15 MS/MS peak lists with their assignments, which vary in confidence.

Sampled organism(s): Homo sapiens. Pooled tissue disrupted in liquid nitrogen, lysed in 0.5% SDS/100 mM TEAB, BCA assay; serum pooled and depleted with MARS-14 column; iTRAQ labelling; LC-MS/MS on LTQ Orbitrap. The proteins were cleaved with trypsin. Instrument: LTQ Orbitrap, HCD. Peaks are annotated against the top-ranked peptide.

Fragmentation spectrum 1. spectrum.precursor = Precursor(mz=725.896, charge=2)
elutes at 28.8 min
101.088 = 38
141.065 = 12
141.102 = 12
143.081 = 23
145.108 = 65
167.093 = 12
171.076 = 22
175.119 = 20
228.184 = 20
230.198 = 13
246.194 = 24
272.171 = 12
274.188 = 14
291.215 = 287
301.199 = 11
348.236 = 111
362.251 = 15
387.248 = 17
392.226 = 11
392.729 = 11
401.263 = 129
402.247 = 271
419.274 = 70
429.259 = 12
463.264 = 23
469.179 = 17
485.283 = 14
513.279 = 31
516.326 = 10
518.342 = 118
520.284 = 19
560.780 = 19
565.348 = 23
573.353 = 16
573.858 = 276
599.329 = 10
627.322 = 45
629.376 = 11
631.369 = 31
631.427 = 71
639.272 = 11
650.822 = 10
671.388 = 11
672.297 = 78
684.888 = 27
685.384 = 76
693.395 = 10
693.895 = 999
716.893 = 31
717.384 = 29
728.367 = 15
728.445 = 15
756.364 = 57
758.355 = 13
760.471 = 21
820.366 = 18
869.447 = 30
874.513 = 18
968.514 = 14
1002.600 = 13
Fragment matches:
| m/z | ion |
|---|---|
| 145.108 | tag ion |
| 274.188 | y1-NH3 |
| 291.215 | y1 |
| 401.263 | y2-H2O |
| 402.247 | y2-NH3 |
| 419.274 | y2 |
| 513.279 | b3-CH4SO |
| 518.342 | y3 |
| 565.348 | y7-NH3^2 |
| 573.858 | y7^2 |
| 627.322 | b4-CH4SO |
| 629.376 | K[iTRAQ4plex]NEL internal |
| 631.369 | y8^2 |
| 631.427 | y4 |
| 693.895 | p-CH4SO^2 |
| 716.893 | p-H2O^2 |
| 717.384 | p-NH3^2 |
| 756.364 | b5-CH4SO |
| 760.471 | y5 |
| 820.366 | b5 |
| 869.447 | b6-CH4SO |
| 874.513 | y6 |
| 968.514 | b7-CH4SO |
Peptide call: [Acetyl]-M[Oxidation]DK[iTRAQ4plex]NELVQK[iTRAQ4plex]
Assignment confidence: near certain
Modifications: acetylation on the N-terminus, oxidation on M1, an iTRAQ 4-plex tag on K3 and an iTRAQ 4-plex tag on K9 | Cleavages seen: 8 of 8

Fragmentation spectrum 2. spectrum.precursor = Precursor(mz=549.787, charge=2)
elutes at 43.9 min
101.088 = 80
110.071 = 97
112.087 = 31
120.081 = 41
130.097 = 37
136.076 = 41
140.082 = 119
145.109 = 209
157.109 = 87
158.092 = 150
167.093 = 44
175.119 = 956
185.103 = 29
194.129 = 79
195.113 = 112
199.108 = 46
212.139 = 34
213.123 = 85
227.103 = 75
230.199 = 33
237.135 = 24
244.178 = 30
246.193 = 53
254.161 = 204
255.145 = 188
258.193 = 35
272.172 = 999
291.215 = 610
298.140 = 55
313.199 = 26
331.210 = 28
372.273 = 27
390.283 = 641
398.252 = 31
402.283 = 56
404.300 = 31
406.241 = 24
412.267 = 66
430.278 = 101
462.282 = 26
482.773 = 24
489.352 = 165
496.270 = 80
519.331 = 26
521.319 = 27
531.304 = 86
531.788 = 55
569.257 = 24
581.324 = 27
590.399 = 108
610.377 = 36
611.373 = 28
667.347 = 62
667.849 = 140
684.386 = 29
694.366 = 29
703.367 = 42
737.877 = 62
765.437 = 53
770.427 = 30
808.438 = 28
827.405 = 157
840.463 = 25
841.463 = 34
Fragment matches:
| m/z | ion |
|---|---|
| 112.087 | imm R-NH3 |
| 120.081 | imm F |
| 136.076 | imm Y |
| 145.109 | tag ion |
| 157.109 | y1-H2O |
| 158.092 | y1-NH3 |
| 175.119 | y1 |
| 230.199 | a1 |
| 254.161 | y2-H2O |
| 255.145 | y2-NH3 |
| 258.193 | b1 |
| 272.172 | y2 |
| 462.282 | b3 |
| 531.304 | b4-H2O |
| 694.366 | b5-H2O |
| 827.405 | b6 |
Peptide call: [iTRAQ4plex]-IFGSYDPR
Assignment confidence: near certain
Modifications: an iTRAQ 4-plex tag on the N-terminus | Cleavages seen: 4 of 7

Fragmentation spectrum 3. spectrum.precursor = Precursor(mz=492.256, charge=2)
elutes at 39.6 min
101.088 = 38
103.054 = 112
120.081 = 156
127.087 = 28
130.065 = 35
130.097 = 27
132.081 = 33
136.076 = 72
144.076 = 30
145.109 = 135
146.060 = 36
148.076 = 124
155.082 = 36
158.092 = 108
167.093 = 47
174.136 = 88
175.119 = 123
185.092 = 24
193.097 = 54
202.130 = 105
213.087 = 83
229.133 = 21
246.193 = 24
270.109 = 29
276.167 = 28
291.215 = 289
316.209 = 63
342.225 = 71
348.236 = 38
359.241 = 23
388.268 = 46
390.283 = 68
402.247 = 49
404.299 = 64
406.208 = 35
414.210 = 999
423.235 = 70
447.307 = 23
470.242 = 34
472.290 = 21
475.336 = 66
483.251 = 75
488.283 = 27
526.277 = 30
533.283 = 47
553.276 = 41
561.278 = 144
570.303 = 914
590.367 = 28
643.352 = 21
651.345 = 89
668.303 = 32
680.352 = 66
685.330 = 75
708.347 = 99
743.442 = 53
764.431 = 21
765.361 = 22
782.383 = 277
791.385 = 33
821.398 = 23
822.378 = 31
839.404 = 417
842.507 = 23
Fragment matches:
| m/z | ion |
|---|---|
| 120.081 | imm F |
| 145.109 | tag ion |
| 158.092 | y1-NH3 |
| 174.136 | a1 |
| 175.119 | y1 |
| 185.092 | PD-CO internal |
| 202.130 | b1 |
| 213.087 | PD internal |
| 276.167 | y2 |
| 406.208 | y3-NH3 |
| 414.210 | b3 |
| 423.235 | y3 |
| 483.251 | p-H2O^2 |
| 533.283 | a4 |
| 553.276 | y4-NH3 |
| 561.278 | b4 |
| 570.303 | y4 |
| 668.303 | y5-NH3 |
| 680.352 | a5 |
| 685.330 | y5 |
| 708.347 | b5 |
| 765.361 | y6-NH3 |
| 782.383 | y6 |
| 791.385 | b6-H2O |
Peptide call: [iTRAQ4plex]-GPDFFTR
Assignment confidence: near certain
Modifications: an iTRAQ 4-plex tag on the N-terminus | Cleavages seen: 6 of 6

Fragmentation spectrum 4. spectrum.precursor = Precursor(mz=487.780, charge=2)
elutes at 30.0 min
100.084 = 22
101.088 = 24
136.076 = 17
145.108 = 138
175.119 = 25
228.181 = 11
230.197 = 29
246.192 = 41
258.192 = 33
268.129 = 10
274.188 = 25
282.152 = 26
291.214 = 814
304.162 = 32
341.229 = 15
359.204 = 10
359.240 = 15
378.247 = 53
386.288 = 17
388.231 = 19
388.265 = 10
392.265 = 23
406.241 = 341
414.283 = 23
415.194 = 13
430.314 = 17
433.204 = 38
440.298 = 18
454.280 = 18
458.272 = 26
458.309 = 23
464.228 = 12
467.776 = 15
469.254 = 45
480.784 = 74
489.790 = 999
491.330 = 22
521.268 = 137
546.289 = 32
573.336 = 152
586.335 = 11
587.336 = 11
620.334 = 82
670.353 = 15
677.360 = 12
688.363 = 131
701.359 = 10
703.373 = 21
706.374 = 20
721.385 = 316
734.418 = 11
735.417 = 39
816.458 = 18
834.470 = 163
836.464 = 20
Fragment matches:
| m/z | ion |
|---|---|
| 145.108 | tag ion |
| 175.119 | y1 |
| 274.188 | y2 |
| 388.231 | y3 |
Peptide call: [iTRAQ4plex]-SIQNNVR
Assignment confidence: very likely
Modifications: an iTRAQ 4-plex tag on the N-terminus | Cleavages seen: 3 of 6

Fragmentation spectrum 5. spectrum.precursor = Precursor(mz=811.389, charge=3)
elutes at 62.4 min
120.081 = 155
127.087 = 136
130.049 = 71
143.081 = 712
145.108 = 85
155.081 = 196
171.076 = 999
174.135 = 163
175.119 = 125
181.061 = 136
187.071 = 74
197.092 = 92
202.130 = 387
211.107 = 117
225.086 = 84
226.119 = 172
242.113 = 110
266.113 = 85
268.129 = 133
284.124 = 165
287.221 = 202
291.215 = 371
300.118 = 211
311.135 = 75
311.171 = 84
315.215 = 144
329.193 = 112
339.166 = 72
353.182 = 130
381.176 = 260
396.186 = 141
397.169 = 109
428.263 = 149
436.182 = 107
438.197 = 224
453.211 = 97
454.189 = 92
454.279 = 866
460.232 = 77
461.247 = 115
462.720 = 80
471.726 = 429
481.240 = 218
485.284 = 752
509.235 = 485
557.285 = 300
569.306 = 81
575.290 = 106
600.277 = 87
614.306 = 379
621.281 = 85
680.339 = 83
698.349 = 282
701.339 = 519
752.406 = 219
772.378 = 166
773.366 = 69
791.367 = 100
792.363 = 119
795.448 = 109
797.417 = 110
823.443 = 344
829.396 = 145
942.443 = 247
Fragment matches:
| m/z | ion |
|---|---|
| 145.108 | tag ion |
| 291.215 | y1 |
| 454.279 | y2 |
| 461.247 | b3 |
| 557.285 | b4-H2O |
| 569.306 | y3 |
| 575.290 | b4 |
| 680.339 | y4-H2O |
| 698.349 | y4 |
| 791.367 | b6 |
| 797.417 | y5 |
Peptide call: [iTRAQ4plex]-TSQNSELNNM[Oxidation]QDLVEDYK[iTRAQ4plex]
Assignment confidence: very likely
Modifications: an iTRAQ 4-plex tag on the N-terminus, oxidation on M10 and an iTRAQ 4-plex tag on K18 | Cleavages seen: 8 of 17

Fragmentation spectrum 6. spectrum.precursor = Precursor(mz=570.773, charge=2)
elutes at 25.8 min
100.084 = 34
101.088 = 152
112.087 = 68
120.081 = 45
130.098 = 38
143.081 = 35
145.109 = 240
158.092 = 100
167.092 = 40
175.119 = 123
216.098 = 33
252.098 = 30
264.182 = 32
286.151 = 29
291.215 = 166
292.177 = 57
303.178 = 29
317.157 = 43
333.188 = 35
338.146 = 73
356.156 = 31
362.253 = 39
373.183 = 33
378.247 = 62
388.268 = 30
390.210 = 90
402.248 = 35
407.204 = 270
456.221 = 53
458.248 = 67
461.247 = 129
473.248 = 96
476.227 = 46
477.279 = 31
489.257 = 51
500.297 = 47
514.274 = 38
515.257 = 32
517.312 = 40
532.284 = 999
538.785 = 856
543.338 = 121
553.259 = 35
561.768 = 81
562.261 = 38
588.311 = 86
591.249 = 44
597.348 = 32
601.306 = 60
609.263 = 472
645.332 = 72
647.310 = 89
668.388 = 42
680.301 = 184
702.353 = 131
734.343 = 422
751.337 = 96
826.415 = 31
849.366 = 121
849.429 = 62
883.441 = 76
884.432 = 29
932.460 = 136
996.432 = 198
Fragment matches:
| m/z | ion |
|---|---|
| 112.087 | imm R-NH3 |
| 120.081 | imm F |
| 143.081 | AA internal |
| 145.109 | tag ion |
| 158.092 | y1-NH3 |
| 175.119 | y1 |
| 216.098 | SQ internal |
| 264.182 | a1 |
| 286.151 | y2-NH3 |
| 292.177 | b1 |
| 303.178 | y2 |
| 373.183 | y3-NH3 |
| 390.210 | y3 |
| 407.204 | b2 |
| 461.247 | y4 |
| 476.227 | b3-H2O |
| 514.274 | y5-H2O |
| 515.257 | y5-NH3 |
| 532.284 | y5 |
| 561.768 | p-H2O^2 |
| 562.261 | p-NH3^2 |
| 591.249 | b4-H2O |
| 609.263 | b4 |
| 647.310 | y6 |
| 680.301 | b5 |
| 734.343 | y7 |
| 751.337 | b6 |
| 849.366 | y8 |
Peptide call: [iTRAQ4plex]-FDSDAASQR
Assignment confidence: near certain
Modifications: an iTRAQ 4-plex tag on the N-terminus | Cleavages seen: 8 of 8

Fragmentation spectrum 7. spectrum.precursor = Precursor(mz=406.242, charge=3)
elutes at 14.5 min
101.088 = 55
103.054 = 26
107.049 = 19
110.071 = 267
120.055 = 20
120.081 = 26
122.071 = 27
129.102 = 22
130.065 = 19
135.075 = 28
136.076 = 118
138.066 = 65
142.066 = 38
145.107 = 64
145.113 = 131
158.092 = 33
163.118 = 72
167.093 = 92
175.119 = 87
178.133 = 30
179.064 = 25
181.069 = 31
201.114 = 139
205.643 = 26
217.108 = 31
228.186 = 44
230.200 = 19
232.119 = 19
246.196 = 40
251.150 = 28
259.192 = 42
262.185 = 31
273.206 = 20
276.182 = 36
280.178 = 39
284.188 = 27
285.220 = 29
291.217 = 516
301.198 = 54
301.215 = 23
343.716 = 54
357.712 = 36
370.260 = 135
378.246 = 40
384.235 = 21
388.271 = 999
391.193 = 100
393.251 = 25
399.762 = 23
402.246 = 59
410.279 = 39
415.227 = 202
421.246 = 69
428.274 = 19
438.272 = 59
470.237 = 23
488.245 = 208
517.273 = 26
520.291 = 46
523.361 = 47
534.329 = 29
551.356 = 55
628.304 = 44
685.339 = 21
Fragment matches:
| m/z | ion |
|---|---|
| 110.071 | imm H |
| 136.076 | imm Y |
| 251.150 | HL internal |
| 273.206 | y1-H2O |
| 276.182 | b3^2 |
| 291.217 | y1 |
| 301.215 | b1 |
| 357.712 | b4^2 |
| 370.260 | y2-H2O |
| 388.271 | y2 |
| 410.279 | a2 |
| 415.227 | b5^2 |
| 421.246 | b2-NH3 |
| 438.272 | b2 |
| 523.361 | a3 |
| 534.329 | b3-NH3 |
| 551.356 | b3 |
Peptide call: [iTRAQ4plex]-RHLYDPK[iTRAQ4plex]
Assignment confidence: very likely
Modifications: an iTRAQ 4-plex tag on the N-terminus and an iTRAQ 4-plex tag on K7 | Cleavages seen: 6 of 6

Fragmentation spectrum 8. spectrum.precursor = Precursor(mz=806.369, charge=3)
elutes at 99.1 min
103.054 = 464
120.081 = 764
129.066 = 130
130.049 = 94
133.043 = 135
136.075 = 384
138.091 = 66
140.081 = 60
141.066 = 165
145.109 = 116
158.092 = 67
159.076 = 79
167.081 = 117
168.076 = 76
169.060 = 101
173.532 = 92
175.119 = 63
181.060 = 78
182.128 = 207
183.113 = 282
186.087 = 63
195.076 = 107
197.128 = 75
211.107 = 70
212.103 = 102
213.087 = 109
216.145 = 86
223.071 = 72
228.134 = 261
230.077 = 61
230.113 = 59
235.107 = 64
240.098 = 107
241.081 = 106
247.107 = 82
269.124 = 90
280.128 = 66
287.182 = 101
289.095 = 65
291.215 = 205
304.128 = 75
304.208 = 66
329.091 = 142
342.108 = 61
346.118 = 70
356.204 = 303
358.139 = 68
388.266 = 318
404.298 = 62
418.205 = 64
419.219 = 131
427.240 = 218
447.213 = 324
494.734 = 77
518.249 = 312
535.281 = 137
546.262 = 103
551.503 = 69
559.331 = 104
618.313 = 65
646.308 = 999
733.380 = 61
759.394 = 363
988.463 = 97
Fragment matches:
| m/z | ion |
|---|---|
| 120.081 | imm F |
| 133.043 | imm C(cam) |
| 136.075 | imm Y |
| 145.109 | tag ion |
| 216.145 | b1 |
| 228.134 | y2-H2O |
| 287.182 | b2 |
| 346.118 | QGC[Carbamidomethyl] internal |
| 419.219 | a3 |
| 447.213 | b3 |
| 518.249 | b4 |
| 618.313 | a5 |
| 646.308 | b5 |
| 759.394 | b6 |
| 988.463 | b8 |
Peptide call: [iTRAQ4plex]-AAC[Carbamidomethyl]AQLNDFLQEYGTQGC[Carbamidomethyl]QV
Assignment confidence: very likely
Modifications: an iTRAQ 4-plex tag on the N-terminus, carbamidomethylation on C3 and carbamidomethylation on C18 | Cleavages seen: 7 of 19

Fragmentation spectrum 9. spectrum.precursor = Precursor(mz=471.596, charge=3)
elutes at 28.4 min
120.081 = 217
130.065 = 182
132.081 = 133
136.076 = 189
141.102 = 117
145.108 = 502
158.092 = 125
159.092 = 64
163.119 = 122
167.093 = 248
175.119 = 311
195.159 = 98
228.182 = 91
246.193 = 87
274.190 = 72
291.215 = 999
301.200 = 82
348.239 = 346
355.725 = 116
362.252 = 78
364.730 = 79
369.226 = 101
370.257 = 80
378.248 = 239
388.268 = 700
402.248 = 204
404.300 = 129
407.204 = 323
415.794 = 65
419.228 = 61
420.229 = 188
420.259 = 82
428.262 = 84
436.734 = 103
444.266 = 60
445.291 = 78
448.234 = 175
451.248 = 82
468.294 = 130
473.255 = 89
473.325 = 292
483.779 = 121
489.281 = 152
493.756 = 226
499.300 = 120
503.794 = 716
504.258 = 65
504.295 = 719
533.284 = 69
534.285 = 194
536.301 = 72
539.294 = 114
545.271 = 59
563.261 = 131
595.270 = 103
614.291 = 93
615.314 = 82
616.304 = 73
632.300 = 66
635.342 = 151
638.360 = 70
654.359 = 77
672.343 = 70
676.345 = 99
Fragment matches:
| m/z | ion |
|---|---|
| 120.081 | imm F |
| 145.108 | tag ion |
| 158.092 | y1-NH3 |
| 175.119 | y1 |
| 369.226 | y3 |
| 407.204 | b2 |
| 468.294 | y4 |
| 473.255 | b7^2 |
| 503.794 | y9^2 |
| 504.258 | b3 |
| 504.295 | y9^2 13C |
| 654.359 | y6 |
Peptide call: [iTRAQ4plex]-FDPVRGEVPPR
Assignment confidence: near certain
Modifications: an iTRAQ 4-plex tag on the N-terminus | Cleavages seen: 6 of 10

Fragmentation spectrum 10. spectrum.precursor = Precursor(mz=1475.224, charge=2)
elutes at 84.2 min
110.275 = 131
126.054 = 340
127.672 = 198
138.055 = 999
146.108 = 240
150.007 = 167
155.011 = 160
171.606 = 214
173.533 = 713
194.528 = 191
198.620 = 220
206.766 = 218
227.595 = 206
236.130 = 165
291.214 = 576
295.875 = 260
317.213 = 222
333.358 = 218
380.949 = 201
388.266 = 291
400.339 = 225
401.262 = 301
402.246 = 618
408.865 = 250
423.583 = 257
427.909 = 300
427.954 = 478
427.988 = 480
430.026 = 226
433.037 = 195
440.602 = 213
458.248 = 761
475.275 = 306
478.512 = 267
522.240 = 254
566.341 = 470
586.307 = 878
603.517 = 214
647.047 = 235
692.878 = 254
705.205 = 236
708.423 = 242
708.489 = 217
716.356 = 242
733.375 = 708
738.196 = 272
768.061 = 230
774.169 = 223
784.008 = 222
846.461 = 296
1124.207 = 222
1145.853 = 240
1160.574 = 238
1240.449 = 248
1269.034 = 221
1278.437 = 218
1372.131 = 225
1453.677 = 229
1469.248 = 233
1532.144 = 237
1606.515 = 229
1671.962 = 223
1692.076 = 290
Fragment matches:
| m/z | ion |
|---|---|
| 291.214 | y1 |
| 401.262 | y2-H2O |
| 402.246 | y2-NH3 |
| 458.248 | b3 |
| 566.341 | y3 |
| 586.307 | b4 |
| 733.375 | b5 |
| 846.461 | b6 |
Peptide call: [iTRAQ4plex]-ANQQFLVYC[Carbamidomethyl]EIDGSGNGWTVFQK[iTRAQ4plex]
Assignment confidence: very likely
Modifications: an iTRAQ 4-plex tag on the N-terminus, carbamidomethylation on C9 and an iTRAQ 4-plex tag on K23 | Cleavages seen: 6 of 22

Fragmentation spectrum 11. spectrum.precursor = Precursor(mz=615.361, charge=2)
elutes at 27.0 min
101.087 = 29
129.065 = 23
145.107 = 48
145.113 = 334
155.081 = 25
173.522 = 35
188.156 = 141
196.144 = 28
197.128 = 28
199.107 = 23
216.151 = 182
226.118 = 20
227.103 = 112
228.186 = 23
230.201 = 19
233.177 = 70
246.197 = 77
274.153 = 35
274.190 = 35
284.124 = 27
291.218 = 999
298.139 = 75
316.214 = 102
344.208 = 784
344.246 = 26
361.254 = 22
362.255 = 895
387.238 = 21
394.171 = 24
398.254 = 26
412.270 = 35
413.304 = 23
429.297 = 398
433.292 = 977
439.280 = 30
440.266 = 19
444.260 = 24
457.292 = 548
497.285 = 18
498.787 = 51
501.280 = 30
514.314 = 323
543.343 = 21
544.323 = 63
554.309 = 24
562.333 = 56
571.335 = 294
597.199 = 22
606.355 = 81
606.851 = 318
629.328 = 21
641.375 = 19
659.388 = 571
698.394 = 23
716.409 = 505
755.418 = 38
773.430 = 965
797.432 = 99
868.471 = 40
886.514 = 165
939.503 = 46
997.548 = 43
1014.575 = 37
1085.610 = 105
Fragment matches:
| m/z | ion |
|---|---|
| 155.081 | GP internal |
| 199.107 | PE-CO internal |
| 216.151 | b1 |
| 227.103 | PE internal |
| 274.190 | y1-NH3 |
| 284.124 | GPE internal |
| 291.218 | y1 |
| 298.139 | PEA internal |
| 316.214 | a2 |
| 344.208 | b2 |
| 344.246 | y2-H2O |
| 362.255 | y2 |
| 429.297 | a3 |
| 433.292 | y3 |
| 439.280 | b3-H2O |
| 440.266 | b3-NH3 |
| 457.292 | b3 |
| 497.285 | b4-NH3 |
| 498.787 | y9-H2O^2 |
| 514.314 | b4 |
| 543.343 | a5 |
| 544.323 | y4-H2O |
| 554.309 | b5-NH3 |
| 562.333 | y4 |
| 571.335 | b5 |
| 606.355 | p-H2O^2 |
| 606.851 | p-NH3^2 |
| 641.375 | y5-H2O |
| 659.388 | y5 |
| 698.394 | y6-H2O |
| 716.409 | y6 |
| 755.418 | y7-H2O |
| 773.430 | y7 |
| 797.432 | b7 |
| 868.471 | b8 |
| 886.514 | y8 |
| 939.503 | b9 |
| 997.548 | y9-NH3 |
| 1014.575 | y9 |
Peptide call: [iTRAQ4plex]-AQLGGPEAAK[iTRAQ4plex]
Assignment confidence: very likely
Modifications: an iTRAQ 4-plex tag on the N-terminus and an iTRAQ 4-plex tag on K10 | Cleavages seen: 9 of 9

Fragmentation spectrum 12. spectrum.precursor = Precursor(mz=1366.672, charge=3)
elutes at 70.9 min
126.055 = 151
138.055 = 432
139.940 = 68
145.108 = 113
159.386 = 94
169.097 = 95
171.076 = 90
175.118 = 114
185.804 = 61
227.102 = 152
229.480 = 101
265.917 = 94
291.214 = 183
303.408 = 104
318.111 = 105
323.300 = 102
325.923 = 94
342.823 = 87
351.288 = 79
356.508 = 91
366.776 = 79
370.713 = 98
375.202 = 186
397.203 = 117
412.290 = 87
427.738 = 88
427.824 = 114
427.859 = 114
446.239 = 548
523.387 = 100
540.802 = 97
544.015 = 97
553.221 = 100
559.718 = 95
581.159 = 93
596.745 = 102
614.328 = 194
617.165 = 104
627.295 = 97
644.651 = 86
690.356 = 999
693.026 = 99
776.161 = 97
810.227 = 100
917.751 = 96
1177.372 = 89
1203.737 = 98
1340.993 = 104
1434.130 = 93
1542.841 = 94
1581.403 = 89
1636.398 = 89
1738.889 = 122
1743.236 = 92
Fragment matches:
| m/z | ion |
|---|---|
| 145.108 | tag ion |
| 175.118 | y1 |
| 375.202 | b2 |
| 446.239 | b3 |
| 614.328 | b5 |
| 690.356 | y6 |
Peptide call: [iTRAQ4plex]-TEAPAPASSTPQEPWPGPTAPSPTSRPPWAVDPAFAER
Assignment confidence: toss-up

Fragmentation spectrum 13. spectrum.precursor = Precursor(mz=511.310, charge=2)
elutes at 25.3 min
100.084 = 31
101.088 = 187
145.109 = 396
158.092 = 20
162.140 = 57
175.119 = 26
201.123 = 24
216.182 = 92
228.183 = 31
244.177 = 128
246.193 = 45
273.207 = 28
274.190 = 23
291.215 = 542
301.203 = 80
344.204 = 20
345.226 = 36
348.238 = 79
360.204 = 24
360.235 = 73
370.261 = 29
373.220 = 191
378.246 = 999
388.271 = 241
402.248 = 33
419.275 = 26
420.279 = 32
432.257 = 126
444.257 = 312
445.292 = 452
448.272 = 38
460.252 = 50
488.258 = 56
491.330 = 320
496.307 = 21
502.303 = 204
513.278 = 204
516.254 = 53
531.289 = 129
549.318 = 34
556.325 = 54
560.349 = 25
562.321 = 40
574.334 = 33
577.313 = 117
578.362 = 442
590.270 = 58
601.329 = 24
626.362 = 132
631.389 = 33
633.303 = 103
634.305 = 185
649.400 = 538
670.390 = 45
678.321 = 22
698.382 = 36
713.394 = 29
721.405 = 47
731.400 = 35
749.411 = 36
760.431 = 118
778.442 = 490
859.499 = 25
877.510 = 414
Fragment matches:
| m/z | ion |
|---|---|
| 145.109 | tag ion |
| 201.123 | SI internal |
| 216.182 | a1 |
| 244.177 | b1 |
| 274.190 | y1-NH3 |
| 291.215 | y1 |
| 345.226 | a2 |
| 360.235 | y2-H2O |
| 373.220 | b2 |
| 378.246 | y2 |
| 444.257 | b3 |
| 491.330 | y3 |
| 502.303 | p-H2O^2 |
| 513.278 | b4-H2O |
| 531.289 | b4 |
| 560.349 | y4-H2O |
| 578.362 | y4 |
| 626.362 | b5-H2O |
| 631.389 | y5-H2O |
| 649.400 | y5 |
| 713.394 | b6-H2O |
| 731.400 | b6 |
| 760.431 | y6-H2O |
| 778.442 | y6 |
Peptide call: [iTRAQ4plex]-VEASISK[iTRAQ4plex]
Assignment confidence: near certain
Modifications: an iTRAQ 4-plex tag on the N-terminus and an iTRAQ 4-plex tag on K7 | Cleavages seen: 6 of 6

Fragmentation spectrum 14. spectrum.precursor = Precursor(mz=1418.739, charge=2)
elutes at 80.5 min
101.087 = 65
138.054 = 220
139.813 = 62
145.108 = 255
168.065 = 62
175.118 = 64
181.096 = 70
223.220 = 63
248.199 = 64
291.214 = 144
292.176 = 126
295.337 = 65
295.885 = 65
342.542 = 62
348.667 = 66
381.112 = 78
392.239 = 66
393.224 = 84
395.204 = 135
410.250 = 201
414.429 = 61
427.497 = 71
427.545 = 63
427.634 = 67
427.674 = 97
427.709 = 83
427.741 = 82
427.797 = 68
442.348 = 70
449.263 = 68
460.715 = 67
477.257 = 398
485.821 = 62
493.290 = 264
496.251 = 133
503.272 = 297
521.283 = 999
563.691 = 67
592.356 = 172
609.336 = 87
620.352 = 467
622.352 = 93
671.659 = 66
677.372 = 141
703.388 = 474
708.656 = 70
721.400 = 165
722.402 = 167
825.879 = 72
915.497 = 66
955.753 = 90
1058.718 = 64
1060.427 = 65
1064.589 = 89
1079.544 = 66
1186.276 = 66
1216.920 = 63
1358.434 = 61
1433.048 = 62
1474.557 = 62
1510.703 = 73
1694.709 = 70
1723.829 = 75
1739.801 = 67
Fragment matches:
| m/z | ion |
|---|---|
| 145.108 | tag ion |
| 175.118 | y1 |
| 292.176 | b1 |
| 393.224 | b2 |
| 395.204 | y3 |
| 493.290 | a3 |
| 496.251 | y4 |
| 503.272 | b3-H2O |
| 521.283 | b3 |
| 592.356 | a4 |
| 609.336 | y5 |
| 620.352 | b4 |
| 703.388 | b5-H2O |
| 721.400 | b5 |
Peptide call: [iTRAQ4plex]-FTQVTPTSLSAQWTPPNVQLTGYR
Assignment confidence: very likely
Modifications: an iTRAQ 4-plex tag on the N-terminus | Cleavages seen: 9 of 23

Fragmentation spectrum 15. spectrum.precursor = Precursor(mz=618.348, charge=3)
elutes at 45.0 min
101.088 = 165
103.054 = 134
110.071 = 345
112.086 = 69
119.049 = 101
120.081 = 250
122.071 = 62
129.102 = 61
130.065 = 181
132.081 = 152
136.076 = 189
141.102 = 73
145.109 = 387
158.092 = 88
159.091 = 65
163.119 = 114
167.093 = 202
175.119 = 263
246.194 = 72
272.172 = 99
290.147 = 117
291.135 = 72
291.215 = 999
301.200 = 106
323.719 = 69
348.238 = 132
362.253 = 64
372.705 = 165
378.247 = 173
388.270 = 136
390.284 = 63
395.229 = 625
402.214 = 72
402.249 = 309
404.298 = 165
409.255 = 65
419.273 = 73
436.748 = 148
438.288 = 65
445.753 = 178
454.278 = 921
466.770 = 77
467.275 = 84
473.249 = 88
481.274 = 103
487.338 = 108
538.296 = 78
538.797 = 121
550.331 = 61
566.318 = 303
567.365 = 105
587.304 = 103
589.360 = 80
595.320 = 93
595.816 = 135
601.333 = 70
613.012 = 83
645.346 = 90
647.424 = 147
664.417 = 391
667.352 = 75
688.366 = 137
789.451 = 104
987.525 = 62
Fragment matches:
| m/z | ion |
|---|---|
| 136.076 | imm Y |
| 145.109 | tag ion |
| 159.091 | imm W |
| 291.215 | y1 |
| 395.229 | b4^2 |
| 436.748 | b5-H2O^2 |
| 445.753 | b5^2 |
| 454.278 | y2 |
| 481.274 | b6^2 |
| 538.296 | b7^2 |
| 550.331 | y3-NH3 |
| 567.365 | y3 |
| 595.320 | b8^2 |
| 664.417 | y4 |
| 789.451 | b4 |
Peptide call: [iTRAQ4plex]-AK[iTRAQ4plex]WDTANNPLYK[iTRAQ4plex]
Assignment confidence: near certain
Modifications: an iTRAQ 4-plex tag on the N-terminus, an iTRAQ 4-plex tag on K2 and an iTRAQ 4-plex tag on K12 | Cleavages seen: 8 of 11